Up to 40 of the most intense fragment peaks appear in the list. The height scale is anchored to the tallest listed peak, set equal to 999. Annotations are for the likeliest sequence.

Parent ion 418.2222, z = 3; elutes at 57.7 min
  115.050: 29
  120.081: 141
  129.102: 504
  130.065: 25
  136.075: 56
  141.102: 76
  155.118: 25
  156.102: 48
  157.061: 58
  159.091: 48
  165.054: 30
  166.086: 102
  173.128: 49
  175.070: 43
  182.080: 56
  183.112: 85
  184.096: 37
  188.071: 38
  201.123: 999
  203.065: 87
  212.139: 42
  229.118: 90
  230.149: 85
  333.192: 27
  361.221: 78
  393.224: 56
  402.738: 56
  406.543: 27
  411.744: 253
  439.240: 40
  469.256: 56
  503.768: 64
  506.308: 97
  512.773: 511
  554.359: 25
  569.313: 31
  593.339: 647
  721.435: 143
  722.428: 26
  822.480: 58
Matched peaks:
mz,ion
120.081,imm F
166.086,y1+
175.070,internal SD-CO
201.123,a2+
203.065,internal SD
212.139,internal TK-H2O
229.118,b2+
230.149,internal TK
361.221,y6++
393.224,y3+
402.738,y7-H2O++
411.744,y7++
469.256,y8++
503.768,y9-H2O++
506.308,y4+
512.773,y9++
569.313,y10++
593.339,y5+
721.435,y6+
822.480,y7+
Candidate sequences: {"DLSDTKSIRAF": "secure, 99%"}
Theoretical neutral mass: 1251.6459 Da | Share of listed intensity explained: 74% | Backbone bonds with an ion: 9 of 10 | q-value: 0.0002 | Observed mass: 1251.645 Da | Order taken from the database: R9-A10

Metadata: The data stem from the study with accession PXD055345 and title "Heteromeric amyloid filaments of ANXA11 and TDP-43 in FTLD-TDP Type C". Organism: Homo sapiens. Conditions of this sample: material: prefrontal cortex, sarkosyl-insoluble filament extract; clinical group: FTLD-TDP type C; extract: sarkosyl-insoluble, chymotrypsin digest; fraction: 2. The enzyme used for digestion was chymotrypsin. Setup: Q Exactive Plus, HCD.